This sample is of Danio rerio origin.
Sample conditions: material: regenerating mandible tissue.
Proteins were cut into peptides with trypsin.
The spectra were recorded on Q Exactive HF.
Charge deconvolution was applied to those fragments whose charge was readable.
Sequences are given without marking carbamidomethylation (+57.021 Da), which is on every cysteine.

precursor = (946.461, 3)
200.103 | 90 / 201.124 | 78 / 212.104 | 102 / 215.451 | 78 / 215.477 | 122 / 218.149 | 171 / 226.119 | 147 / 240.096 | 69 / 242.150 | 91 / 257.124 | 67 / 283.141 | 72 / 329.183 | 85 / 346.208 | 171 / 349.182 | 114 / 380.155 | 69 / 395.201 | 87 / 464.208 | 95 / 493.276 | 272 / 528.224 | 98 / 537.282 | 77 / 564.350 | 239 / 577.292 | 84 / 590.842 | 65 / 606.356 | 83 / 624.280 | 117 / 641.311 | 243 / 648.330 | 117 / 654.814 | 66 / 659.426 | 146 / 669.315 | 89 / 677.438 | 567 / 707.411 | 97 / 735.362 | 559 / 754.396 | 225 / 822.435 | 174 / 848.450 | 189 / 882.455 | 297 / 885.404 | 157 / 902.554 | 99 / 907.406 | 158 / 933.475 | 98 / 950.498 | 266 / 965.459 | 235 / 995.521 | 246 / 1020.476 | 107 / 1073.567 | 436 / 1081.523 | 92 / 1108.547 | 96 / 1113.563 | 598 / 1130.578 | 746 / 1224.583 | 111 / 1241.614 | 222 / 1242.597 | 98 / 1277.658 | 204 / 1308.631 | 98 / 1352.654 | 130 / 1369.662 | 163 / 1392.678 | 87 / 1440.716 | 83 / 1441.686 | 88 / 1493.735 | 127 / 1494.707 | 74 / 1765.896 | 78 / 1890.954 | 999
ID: NPNAMLLQLDESAAQQYQDTLFQAK
Reliability: 99%
PTMs: none
Molecular formula: C123H193N33O42S
Bonds covered: 17 of 24
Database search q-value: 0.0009
Organism: Danio rerio
Order not shown by the fragments: N1-P2, N3-M5, D10-A13, A24-K25
Marked peaks: 1113.563 y9 | 882.455 b8 | 493.276 y4 | 950.498 y8 | 995.521 b9 | 641.311 b6 | 754.396 b7 | 1241.614 y10 | 822.435 y7 | 218.149 y2 | 346.208 y3 | 1369.662 y11 | 1352.654 y11-NH3 | 1493.735 y13-H2O | 624.280 b6-NH3 | 1224.583 y10-NH3 | 212.104 b2 | 933.475 y8-NH3 | 1308.631 b12-H2O | 528.224 b5 | 707.411 y6 | 329.183 y3-NH3 | 1440.716 y12 | 606.356 y5 | 201.124 y2-NH3 | 1494.707 y13-NH3 | 283.141 internal-PNA | 380.155 b4-NH3